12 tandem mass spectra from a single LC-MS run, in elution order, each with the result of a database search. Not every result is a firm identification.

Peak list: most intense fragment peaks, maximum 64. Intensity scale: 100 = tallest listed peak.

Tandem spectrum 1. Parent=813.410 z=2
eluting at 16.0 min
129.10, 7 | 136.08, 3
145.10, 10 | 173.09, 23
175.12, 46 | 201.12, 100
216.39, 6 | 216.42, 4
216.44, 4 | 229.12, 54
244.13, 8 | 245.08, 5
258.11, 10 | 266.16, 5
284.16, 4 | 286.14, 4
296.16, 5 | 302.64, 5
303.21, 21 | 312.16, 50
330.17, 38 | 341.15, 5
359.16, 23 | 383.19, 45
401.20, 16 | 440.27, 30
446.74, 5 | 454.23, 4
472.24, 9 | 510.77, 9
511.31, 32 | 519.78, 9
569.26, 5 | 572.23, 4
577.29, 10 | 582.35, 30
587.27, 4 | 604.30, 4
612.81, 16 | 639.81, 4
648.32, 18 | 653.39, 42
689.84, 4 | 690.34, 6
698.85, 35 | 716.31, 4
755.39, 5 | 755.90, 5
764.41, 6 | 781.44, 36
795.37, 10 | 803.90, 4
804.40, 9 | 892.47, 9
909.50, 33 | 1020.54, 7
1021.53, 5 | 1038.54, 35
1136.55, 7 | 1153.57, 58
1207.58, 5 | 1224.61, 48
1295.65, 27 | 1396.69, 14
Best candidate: DITAADEQQAAAHKR selected as M+1
Estimated confidence: 99%
Backbone bonds with an ion: 14 of 14
Residues the ladder does not order: none
Peaks accounted for:
145.10 internal-TA-CO
173.09 internal-TA
175.12 y1
201.12 a2
229.12 b2
244.13 internal-TAA
245.08 internal-DE
258.11 internal-EQ
266.16 internal-HK
303.21 y2
312.16 b3-H2O
330.17 b3
359.16 internal-TAAD
383.19 b4-H2O
401.20 b4
440.27 y3
446.74 y8-NH3 2+
454.23 b5-H2O
472.24 b5
510.77 y9-H2O 2+
511.31 y4
519.78 y9 2+
569.26 b6-H2O
577.29 y10 2+
582.35 y5
587.27 b6
604.30 y11-NH3 2+
612.81 y11 2+
639.81 y12-NH3 2+
648.32 y12 2+
653.39 y6
690.34 y13-NH3 2+
698.85 y13 2+
716.31 b7
755.39 y14 2+
764.41 y7-NH3
781.44 y7
803.90 precursor-H2O 2+
804.40 precursor-NH3 2+
892.47 y8-NH3
909.50 y8
1020.54 y9-H2O
1038.54 y9
1136.55 y10-NH3
1153.57 y10
1207.58 y11-NH3
1224.61 y11
1295.65 y12
1396.69 y13

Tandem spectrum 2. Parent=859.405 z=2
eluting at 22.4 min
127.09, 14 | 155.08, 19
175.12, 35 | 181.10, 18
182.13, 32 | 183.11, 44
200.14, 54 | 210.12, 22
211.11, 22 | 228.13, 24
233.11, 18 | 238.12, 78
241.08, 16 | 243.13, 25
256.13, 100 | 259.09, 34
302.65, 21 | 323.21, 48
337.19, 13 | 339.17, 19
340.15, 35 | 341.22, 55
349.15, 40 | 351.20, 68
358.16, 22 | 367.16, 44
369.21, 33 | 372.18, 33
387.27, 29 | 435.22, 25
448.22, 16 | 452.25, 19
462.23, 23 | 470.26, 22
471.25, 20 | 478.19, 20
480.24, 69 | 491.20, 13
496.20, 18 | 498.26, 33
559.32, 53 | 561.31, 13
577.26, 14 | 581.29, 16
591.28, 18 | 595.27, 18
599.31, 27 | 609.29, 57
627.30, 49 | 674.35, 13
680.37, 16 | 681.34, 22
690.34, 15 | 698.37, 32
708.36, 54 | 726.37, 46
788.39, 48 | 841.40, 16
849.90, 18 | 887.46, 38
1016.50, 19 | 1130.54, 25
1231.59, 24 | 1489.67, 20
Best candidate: QVEETNEVNDGDIVR selected as M+1
Estimated confidence: 99%
Backbone bonds with an ion: 10 of 14
Residues the ladder does not order: Q1-V2, G11-D12, I13-V14
Peaks accounted for:
175.12 y1
200.14 a2
210.12 b2-H2O
211.11 b2-NH3
228.13 b2
339.17 b3-H2O
340.15 b3-NH3
358.16 internal-VEE
387.27 y3
435.22 y8-H2O 2+
559.32 y5
674.35 y6
788.39 y7
849.90 precursor-H2O 2+
887.46 y8
1016.50 y9
1130.54 y10
1231.59 y11
1489.67 y13

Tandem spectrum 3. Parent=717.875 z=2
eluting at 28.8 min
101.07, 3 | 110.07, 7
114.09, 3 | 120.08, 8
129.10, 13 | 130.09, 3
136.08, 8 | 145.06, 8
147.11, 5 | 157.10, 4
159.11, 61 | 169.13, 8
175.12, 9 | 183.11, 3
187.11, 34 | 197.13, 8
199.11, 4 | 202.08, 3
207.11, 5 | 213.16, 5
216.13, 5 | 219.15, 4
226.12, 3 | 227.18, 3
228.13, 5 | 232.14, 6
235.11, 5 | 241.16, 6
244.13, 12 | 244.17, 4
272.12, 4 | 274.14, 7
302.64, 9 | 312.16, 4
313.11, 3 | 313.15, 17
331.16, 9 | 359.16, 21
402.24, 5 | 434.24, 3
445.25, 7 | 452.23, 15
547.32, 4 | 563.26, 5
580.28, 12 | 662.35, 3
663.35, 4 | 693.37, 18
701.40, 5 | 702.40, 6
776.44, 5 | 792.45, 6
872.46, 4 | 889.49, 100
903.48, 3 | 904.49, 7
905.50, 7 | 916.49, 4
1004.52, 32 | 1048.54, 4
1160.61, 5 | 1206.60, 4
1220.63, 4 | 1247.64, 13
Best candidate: SVSGVDPVLQGYGR selected as M+1
Estimated confidence: 99%
Backbone bonds with an ion: 10 of 13
Residues the ladder does not order: S1-V2, P7-V8, G11-Y12
Peaks accounted for:
101.07 Imm-Q
129.10 internal-GV-CO
136.08 Imm-Y
145.06 internal-SG
157.10 internal-GV
159.11 a2
169.13 internal-PV-CO
175.12 y1
187.11 b2
197.13 internal-PV
213.16 internal-VL
226.12 internal-VSG-H2O
232.14 y2
244.13 internal-VSG
272.12 internal-GVD
274.14 b3
312.16 internal-VDP
313.15 b4-H2O
331.16 b4
359.16 internal-SGVD
445.25 y8 2+
452.23 y4
563.26 y5-NH3
580.28 y5
693.37 y6
872.46 y8-NH3
889.49 y8
1004.52 y9
1160.61 y11
1247.64 y12

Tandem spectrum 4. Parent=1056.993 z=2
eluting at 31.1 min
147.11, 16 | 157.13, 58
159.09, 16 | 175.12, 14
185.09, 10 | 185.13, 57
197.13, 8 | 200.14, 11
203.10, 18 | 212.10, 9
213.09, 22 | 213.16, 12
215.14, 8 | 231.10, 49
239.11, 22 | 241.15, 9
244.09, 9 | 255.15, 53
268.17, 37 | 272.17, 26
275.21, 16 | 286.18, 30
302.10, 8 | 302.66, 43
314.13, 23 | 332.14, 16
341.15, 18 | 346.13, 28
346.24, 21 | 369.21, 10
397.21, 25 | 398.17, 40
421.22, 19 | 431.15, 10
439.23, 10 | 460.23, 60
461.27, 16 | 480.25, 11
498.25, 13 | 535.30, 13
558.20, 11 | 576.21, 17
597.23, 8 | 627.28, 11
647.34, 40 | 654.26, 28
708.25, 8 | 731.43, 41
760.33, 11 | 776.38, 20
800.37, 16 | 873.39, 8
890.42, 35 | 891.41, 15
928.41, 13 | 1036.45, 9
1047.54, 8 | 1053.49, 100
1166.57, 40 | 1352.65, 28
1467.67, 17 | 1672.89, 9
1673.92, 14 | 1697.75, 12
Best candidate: ALTETEDWIYNEGEDAKK selected as M+1
Estimated confidence: 99%
Backbone bonds with an ion: 14 of 17
Residues the ladder does not order: A1-L2, T5-E6, G13-E14
Peaks accounted for:
147.11 y1
157.13 a2
159.09 Imm-W
185.13 b2
197.13 internal-LT-H2O
200.14 internal-AK
203.10 internal-TE-CO
213.09 internal-TE-H2O
215.14 internal-LT
231.10 internal-TE
244.09 internal-NE
268.17 b3-H2O
275.21 y2
286.18 b3
314.13 internal-TET-H2O
332.14 internal-TET
346.13 internal-TED
346.24 y3
397.21 b4-H2O
461.27 y4
498.25 b5-H2O
647.34 y6
760.33 b7
776.38 y7
873.39 y8-NH3
890.42 y8
928.41 b8-H2O
1036.45 y9-NH3
1053.49 y9
1166.57 y10
1352.65 y11
1467.67 y12
1697.75 y14

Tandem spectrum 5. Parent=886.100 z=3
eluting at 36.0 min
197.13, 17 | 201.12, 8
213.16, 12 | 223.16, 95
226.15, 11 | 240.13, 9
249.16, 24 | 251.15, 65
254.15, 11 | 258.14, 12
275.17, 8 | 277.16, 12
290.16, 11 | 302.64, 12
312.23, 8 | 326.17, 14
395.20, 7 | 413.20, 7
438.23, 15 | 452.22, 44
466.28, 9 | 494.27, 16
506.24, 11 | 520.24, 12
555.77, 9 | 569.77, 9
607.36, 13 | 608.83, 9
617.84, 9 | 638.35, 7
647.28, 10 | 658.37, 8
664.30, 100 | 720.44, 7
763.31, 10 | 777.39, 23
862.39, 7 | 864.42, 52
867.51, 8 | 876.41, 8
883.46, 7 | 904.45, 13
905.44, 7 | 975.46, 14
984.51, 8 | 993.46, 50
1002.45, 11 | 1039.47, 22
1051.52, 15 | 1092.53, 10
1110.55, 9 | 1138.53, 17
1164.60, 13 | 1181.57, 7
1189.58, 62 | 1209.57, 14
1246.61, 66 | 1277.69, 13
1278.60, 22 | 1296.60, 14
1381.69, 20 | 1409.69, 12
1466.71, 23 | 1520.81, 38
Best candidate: YLYDRC(cam)PAVASIGPVESLPDYNR selected as M+1
Estimated confidence: 99%
Backbone bonds with an ion: 13 of 22
Residues the ladder does not order: Y1-L2, Y3-A8, P19-D20, Y21-R23
Peaks accounted for:
197.13 internal-PV
201.12 internal-SI
240.13 internal-VAS-H2O
249.16 a2
254.15 internal-GPV
258.14 internal-VAS
277.16 b2
326.17 internal-PVE
413.20 internal-PVES
452.22 y3
520.24 b8 2+
569.77 b9 2+
647.28 y5-NH3
664.30 y5
777.39 y6
864.42 y7
975.46 y8-H2O
993.46 y8
1039.47 b8
1092.53 y9
1110.55 a9
1138.53 b9
1181.57 a10
1189.58 y10
1209.57 b10
1246.61 y11
1278.60 b11-H2O
1296.60 b11
1381.69 a12
1409.69 b12
1466.71 b13

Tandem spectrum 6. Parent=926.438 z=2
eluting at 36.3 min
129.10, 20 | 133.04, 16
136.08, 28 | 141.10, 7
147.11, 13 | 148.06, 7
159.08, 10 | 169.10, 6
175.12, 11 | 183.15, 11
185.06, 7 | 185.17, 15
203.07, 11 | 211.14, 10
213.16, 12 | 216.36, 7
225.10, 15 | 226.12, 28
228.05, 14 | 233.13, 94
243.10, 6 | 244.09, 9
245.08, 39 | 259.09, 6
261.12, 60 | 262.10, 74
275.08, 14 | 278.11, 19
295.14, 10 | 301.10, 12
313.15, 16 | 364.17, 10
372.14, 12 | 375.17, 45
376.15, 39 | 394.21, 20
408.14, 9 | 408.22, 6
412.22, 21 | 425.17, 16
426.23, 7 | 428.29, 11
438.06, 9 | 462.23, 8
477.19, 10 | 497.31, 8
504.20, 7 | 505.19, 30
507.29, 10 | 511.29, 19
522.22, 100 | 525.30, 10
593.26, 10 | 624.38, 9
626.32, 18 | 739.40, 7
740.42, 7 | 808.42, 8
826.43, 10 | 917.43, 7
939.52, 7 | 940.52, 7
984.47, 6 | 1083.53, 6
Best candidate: IPQSVVDSLC(cam)ASAPYNE selected as M+2
Estimated confidence: 99%
Backbone bonds with an ion: 12 of 16
Residues the ladder does not order: I1-P2, Q3-S4, C10-S12
Peaks accounted for:
133.04 Imm-C(cam)
136.08 Imm-Y
148.06 y1
183.15 a2
211.14 b2
244.09 y2-H2O
245.08 y2-NH3
262.10 y2
295.14 internal-PQS-H2O
313.15 internal-PQS
375.17 internal-PYN
408.14 y3-NH3
408.22 b4-H2O
412.22 internal-PQSV
425.17 y3
426.23 b4
497.31 a5
504.20 y4-H2O
505.19 y4-NH3
507.29 b5-H2O
511.29 internal-PQSVV
522.22 y4
525.30 b5
593.26 y5
624.38 b6
739.40 b7
808.42 b8-H2O
826.43 b8
939.52 b9
940.52 b9 iso1

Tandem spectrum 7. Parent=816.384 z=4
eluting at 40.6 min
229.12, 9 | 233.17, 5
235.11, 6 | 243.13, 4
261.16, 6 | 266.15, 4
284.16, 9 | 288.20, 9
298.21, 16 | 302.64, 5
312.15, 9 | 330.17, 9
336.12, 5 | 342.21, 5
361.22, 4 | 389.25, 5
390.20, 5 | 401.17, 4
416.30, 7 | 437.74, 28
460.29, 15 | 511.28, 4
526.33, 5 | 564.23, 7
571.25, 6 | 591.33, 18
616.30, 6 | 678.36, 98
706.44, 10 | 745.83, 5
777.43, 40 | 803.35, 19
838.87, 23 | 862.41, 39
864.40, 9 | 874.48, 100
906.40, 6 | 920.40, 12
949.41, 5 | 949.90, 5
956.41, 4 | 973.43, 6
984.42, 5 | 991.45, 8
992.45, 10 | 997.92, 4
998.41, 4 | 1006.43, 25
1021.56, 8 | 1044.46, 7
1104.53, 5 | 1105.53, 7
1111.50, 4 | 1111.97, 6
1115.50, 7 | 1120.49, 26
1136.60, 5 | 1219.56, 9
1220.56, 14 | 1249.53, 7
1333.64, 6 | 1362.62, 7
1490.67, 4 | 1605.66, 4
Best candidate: LSELEDC(cam)HQHLQDAYGDLDFPVSMATLR selected as M+2
Estimated confidence: 99%
Backbone bonds with an ion: 17 of 27
Residues the ladder does not order: L1-E3, L4-H8, Q9-H10, G16-D17, L18-D19, L27-R28
Peaks accounted for:
229.12 internal-DL
235.11 internal-AY
243.13 internal-EL
266.15 internal-PVS-H2O
284.16 internal-PVS
288.20 y2
312.15 b3-H2O
330.17 b3
336.12 internal-YGD
389.25 y3
401.17 internal-GDLD
437.74 y8 2+
460.29 y4
511.28 y9 2+
591.33 y5
678.36 y6
745.83 b12 2+
777.43 y7
803.35 b13 2+
838.87 b14 2+
874.48 y8
920.40 b15 2+
956.41 a8
984.42 b8
997.92 b17-NH3 2+
1006.43 b17 2+
1021.56 y9
1111.97 b19-NH3 2+
1120.49 b19 2+
1249.53 b10
1362.62 b11
1490.67 b12

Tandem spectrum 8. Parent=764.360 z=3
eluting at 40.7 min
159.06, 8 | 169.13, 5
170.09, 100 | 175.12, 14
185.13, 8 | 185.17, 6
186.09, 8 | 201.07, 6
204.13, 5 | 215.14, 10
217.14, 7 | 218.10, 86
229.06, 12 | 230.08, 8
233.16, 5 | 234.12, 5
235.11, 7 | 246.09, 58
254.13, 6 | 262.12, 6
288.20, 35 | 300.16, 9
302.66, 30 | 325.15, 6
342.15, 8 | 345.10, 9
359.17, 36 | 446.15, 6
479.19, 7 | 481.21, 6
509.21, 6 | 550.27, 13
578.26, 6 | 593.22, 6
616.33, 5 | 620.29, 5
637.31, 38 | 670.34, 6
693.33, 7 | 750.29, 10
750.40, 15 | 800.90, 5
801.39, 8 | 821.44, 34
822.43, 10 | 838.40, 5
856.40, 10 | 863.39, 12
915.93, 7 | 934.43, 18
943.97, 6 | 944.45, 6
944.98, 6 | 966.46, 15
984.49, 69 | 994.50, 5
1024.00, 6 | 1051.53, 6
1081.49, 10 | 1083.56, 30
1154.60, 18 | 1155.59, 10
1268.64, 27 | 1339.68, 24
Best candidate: NMLTDDNFANAVYALSSC(cam)RK selected as M+1
Estimated confidence: 99%
Backbone bonds with an ion: 13 of 19
Residues the ladder does not order: N1-M2, N7-F8, S17-K20
Peaks accounted for:
185.13 internal-AL
186.09 internal-AN
215.14 internal-LT
218.10 a2
229.06 b2-NH3
230.08 internal-DN
234.12 internal-NF-CO
235.11 internal-YA
246.09 b2
262.12 internal-NF
342.15 b3-NH3
345.10 internal-DDN
359.17 b3
446.15 internal-TDDN
550.27 y4
637.31 y5
670.34 y12 2+
750.40 y6
800.90 y14 2+
801.39 y14 2+ iso1
821.44 y7
915.93 y16 2+
966.46 y17 2+
984.49 y8
1083.56 y9
1154.60 y10
1268.64 y11
1339.68 y12

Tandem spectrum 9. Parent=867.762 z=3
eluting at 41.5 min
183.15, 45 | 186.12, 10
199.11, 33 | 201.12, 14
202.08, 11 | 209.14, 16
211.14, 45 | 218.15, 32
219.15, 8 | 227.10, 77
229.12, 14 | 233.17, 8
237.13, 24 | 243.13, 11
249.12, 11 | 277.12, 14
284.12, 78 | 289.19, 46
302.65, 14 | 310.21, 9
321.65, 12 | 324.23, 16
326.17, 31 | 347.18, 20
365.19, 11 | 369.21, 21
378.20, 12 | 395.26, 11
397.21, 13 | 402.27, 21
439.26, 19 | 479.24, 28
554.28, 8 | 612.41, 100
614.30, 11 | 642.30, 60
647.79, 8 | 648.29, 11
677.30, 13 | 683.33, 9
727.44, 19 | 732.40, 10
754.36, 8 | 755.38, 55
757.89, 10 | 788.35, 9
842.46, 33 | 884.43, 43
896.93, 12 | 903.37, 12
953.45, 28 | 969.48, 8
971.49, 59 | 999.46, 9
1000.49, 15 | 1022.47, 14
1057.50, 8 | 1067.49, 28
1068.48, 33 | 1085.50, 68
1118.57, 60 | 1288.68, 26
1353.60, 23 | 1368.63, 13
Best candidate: HVQNYLESNPEGLFEDDPLLAAK selected as M+2
Estimated confidence: 99%
Backbone bonds with an ion: 16 of 22
Residues the ladder does not order: H1-V2, S8-N9, P10-E11, F14-E15, P18-L19, A22-K23
Peaks accounted for:
183.15 internal-PL-CO
199.11 internal-PE-CO
201.12 y2-NH3
202.08 internal-SN
209.14 a2
211.14 internal-PL
218.15 y2
227.10 internal-PE
237.13 b2
243.13 internal-LE
249.12 internal-FE-CO
277.12 internal-FE
284.12 internal-PEG
289.19 y3
321.65 b5 2+
324.23 internal-PLL
326.17 internal-DPL
347.18 b3-H2O
365.19 b3
378.20 b6 2+
395.26 internal-PLLA
397.21 internal-PEGL
402.27 y4
439.26 internal-DPLL
479.24 b4
612.41 y6
614.30 a5
642.30 b5
647.79 b11-NH3 2+
648.29 b11-NH3 2+ iso1
727.44 y7
755.38 b6
757.89 y14 2+
842.46 y8
884.43 b7
953.45 b8-H2O
1057.50 a9
1067.49 b9-H2O
1068.48 b9-NH3
1085.50 b9
1118.57 y10
1288.68 y12
1368.63 b12

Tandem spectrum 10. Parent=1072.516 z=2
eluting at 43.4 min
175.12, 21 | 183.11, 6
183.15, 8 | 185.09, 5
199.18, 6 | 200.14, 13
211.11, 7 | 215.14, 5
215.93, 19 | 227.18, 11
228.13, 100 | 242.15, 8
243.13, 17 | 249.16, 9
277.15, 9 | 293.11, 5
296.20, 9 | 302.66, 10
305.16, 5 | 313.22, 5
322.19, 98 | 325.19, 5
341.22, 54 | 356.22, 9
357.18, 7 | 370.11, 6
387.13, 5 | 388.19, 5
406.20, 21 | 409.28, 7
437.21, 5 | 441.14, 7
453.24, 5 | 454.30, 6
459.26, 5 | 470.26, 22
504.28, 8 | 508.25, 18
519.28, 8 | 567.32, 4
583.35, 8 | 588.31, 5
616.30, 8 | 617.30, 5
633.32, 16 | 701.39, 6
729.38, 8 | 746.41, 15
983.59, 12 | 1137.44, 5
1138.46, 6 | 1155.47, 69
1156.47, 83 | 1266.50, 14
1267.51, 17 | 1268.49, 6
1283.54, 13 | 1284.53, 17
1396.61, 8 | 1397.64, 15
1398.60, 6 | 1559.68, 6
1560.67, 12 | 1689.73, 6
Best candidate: INILEYIQPSTC(cam)SDADFR selected as M+2
Estimated confidence: 99%
Backbone bonds with an ion: 11 of 17
Residues the ladder does not order: I1-N2, P9-D14
Peaks accounted for:
175.12 y1
185.09 internal-PS
199.18 internal-IL-CO
200.14 a2
211.11 b2-NH3
215.14 internal-LE-CO
227.18 internal-IL
228.13 b2
242.15 internal-IQ
243.13 internal-LE
249.16 internal-YI-CO
277.15 internal-YI
293.11 internal-EY
305.16 y2-NH3
313.22 a3
322.19 y2
341.22 b3
356.22 internal-ILE
388.19 internal-LEY-H2O
406.20 internal-LEY
437.21 y3
454.30 b4
470.26 internal-NILE
508.25 y4
519.28 internal-ILEY
583.35 b5
729.38 b6-NH3
746.41 b6
1138.46 y10-NH3
1155.47 y10
1156.47 y10 iso1
1266.50 y11-NH3
1267.51 y11-NH3 iso1
1283.54 y11
1396.61 y12
1559.68 y13
1560.67 y13 iso1

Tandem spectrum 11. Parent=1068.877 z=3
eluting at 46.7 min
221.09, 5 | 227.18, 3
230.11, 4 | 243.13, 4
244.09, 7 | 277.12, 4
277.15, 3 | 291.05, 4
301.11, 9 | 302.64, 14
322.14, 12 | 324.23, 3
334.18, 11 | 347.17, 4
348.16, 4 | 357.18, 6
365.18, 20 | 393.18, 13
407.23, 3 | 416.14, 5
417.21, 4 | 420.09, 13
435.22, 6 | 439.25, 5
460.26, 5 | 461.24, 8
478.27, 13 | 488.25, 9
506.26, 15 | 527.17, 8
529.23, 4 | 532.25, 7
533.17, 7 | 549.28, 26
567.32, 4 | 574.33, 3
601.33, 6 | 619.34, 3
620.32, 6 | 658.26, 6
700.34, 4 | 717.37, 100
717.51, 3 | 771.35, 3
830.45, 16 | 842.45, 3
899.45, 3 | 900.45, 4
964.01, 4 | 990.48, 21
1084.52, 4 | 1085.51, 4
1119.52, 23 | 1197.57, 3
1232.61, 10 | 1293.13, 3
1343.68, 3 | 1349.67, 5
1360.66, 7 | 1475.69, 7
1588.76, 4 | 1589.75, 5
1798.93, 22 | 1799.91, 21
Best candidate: ATGYLIEDGQ(deam)DLKPIIDQLEC(cam)LPAPNYR selected as M+1
Estimated confidence: 50%
Could also be: ATGYLIEDGQDLKPIIDQLEC(cam)LPAPNYR selected as M+2, probability 40%
Peaks accounted for (top candidate):
221.09 internal-GY
227.18 internal-LI
230.11 b3
243.13 internal-IE
244.09 internal-DQ
277.15 internal-YL
322.14 internal-TGY
324.23 internal-PII
334.18 internal-GYL
357.18 internal-IDQ
365.18 a4
393.18 b4
435.22 internal-TGYL
439.25 internal-PIID
478.27 a5
488.25 b5-H2O
506.26 b5
532.25 y4-NH3
549.28 y4
567.32 internal-PIIDQ
601.33 b6-H2O
619.34 b6
620.32 y5
700.34 y6-NH3
717.37 y6
830.45 y7
964.01 y16 2+
990.48 y8
1119.52 y9
1232.61 y10
1293.13 y22 2+
1349.67 y23 2+
1360.66 y11
1475.69 y12
1588.76 y13
1589.75 y13 iso1
1798.93 y15

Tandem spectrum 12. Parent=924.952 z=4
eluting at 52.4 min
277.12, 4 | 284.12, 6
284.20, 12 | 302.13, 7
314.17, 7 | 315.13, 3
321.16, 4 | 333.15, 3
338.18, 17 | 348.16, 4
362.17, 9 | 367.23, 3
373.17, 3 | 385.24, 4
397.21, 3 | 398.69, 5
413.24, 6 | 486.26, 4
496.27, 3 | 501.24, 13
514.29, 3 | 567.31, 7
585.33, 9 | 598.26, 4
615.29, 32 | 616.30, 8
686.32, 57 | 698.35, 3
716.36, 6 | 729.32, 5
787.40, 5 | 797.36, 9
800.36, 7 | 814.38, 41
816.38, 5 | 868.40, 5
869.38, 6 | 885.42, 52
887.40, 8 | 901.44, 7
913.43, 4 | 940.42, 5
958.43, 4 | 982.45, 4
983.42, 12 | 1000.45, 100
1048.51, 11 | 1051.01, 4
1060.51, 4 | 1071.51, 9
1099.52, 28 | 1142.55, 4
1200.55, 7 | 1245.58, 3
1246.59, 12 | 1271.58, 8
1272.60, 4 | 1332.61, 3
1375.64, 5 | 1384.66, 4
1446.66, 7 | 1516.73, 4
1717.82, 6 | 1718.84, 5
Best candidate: VLAETAMANFLASDFEH(ox)ISALAEFVDAQANYYR selected as M+3
Estimated confidence: 90%
Backbone bonds with an ion: 19 of 32
Residues the ladder does not order: V1-A3, A6-M7, L11-I18, S19-L21, Y32-R33
Peaks accounted for:
277.12 internal-FE
284.12 internal-AET-H2O
284.20 b3
302.13 internal-AET
314.17 internal-LAE
315.13 internal-DAQ
321.16 y2-NH3
333.15 internal-ANF
338.18 y2
348.16 internal-AEF
362.17 internal-FVD
373.17 internal-AETA
385.24 a4
413.24 b4
496.27 b5-H2O
501.24 y3
514.29 b5
567.31 b6-H2O
598.26 y4-NH3
615.29 y4
686.32 y5
698.35 b7-H2O
716.36 b7
787.40 b8
797.36 y6-NH3
814.38 y6
868.40 y7-NH3
885.42 y7
901.44 b9
983.42 y8-NH3
1000.45 y8
1048.51 b10
1099.52 y9
1246.59 y10
1375.64 y11
1446.66 y12
1717.82 y15

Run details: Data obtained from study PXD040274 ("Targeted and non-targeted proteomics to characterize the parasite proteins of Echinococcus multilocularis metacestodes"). The analysed material came from Echinococcus multilocularis. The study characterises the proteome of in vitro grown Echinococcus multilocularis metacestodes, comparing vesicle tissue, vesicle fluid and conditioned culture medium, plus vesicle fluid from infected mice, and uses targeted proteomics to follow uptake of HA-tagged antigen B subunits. Conditions of this sample: material: metacestode vesicle tissue; method: nanoLC C18, Q Exactive, data-dependent label-free. The protein sample was treated with trypsin for digestion. The experiment used HCD for fragmentation.